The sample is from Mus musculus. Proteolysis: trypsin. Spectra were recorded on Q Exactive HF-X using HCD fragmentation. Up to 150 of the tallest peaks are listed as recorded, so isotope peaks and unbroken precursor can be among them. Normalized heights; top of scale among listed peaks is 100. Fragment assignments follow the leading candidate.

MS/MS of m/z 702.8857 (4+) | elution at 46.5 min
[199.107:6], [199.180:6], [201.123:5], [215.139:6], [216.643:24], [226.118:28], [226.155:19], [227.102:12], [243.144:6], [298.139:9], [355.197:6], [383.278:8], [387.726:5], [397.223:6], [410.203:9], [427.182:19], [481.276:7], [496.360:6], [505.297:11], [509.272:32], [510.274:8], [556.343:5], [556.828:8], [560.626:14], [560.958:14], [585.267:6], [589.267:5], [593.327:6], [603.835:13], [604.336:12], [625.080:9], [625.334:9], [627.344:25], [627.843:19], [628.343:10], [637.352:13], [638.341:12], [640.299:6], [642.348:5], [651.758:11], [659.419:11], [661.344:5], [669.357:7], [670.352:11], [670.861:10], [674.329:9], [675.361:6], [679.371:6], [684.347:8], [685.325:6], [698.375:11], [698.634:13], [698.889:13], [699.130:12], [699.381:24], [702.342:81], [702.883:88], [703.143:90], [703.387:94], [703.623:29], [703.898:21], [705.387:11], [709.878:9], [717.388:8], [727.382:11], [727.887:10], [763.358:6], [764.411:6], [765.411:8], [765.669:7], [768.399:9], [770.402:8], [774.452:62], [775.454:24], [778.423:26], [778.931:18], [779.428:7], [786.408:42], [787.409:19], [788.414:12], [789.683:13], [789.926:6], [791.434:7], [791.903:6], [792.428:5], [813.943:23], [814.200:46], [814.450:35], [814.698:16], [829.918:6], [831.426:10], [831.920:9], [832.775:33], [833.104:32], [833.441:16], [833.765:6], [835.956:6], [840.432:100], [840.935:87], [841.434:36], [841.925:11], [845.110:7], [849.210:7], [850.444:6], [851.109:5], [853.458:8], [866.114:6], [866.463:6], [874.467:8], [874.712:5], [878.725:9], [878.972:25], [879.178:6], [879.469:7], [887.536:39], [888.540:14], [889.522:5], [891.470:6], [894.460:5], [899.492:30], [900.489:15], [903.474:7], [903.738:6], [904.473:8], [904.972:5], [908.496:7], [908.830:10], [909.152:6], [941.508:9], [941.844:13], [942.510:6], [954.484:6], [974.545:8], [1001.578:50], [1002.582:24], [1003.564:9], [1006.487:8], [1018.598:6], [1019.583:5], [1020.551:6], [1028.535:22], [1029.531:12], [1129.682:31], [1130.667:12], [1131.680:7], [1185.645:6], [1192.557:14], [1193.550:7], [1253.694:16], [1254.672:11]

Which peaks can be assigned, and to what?
505.30 (y5), 642.35 (y6 +H), 699.38 (y7 +G), 786.41 (y8 +S), 899.49 (y9 +I), 1028.54 (y10 +E), 1253.69 (y12 +PK), 627.34 (y12++), 727.38 (y14++ +AE), 791.90 (y15++ +E), 840.43 (y16++ +P), 560.63 (y16+++), 904.47 (y17++ +K), 383.28 (b3 +LLR), 496.36 (b4 +I), 659.42 (b5 +Y), 774.45 (b6 +D), 387.73 (b6++), 887.54 (b7 +L), 1001.58 (b8 +N), 1129.68 (b9 +K), 778.42 (b13++), 637.35 (b16+++ +PKE), 850.44 (b23+++), 625.33 (y6-NH3), 768.40 (y8-H2O), 831.43 (y16-H2O++), 556.34 (b9-H2O++), 556.83 (b9-NH3++), 705.39 (b12-NH3++), 1003.56 (b17-NH3++), 199.18 (a2), 698.38 (parent-H2O++++), 698.63 (parent-NH3++++), 702.88 (parent++++), 199.11 (internal PE-CO), 201.12 (internal IS), 226.16 (internal KP), 227.10 (internal PE), 243.14 (internal NK), 298.14 (internal PEA), 355.20 (internal KPE), 427.18 (internal PEAE), 560.96 (y16+++ iso1), 627.84 (y12++ iso1), 628.34 (y12++ iso2), 698.89 (parent-NH3++++ iso1), 727.89 (y14++ iso1), 775.45 (b6 iso1), 778.93 (b13++ iso1), 779.43 (b13++ iso2), 787.41 (y8 iso1), 788.41 (y8 iso2), 831.92 (y16-H2O++ iso1), 840.94 (y16++ iso1), 841.43 (y16++ iso2), 888.54 (b7 iso1), 900.49 (y9 iso1), 904.97 (y17++ iso1), 1002.58 (b8 iso1), 1029.53 (y10 iso1)

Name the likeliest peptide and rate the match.
LLRIYDLNKPEAEPKEISGHTSGIK
Posterior probability: 99%

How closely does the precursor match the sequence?
Calculation gives m/z 702.8868, hence an error of -1.6 ppm.

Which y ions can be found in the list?
y5, y6, y7, y8, y9, y10, y12, y14, y15, y16 and y17.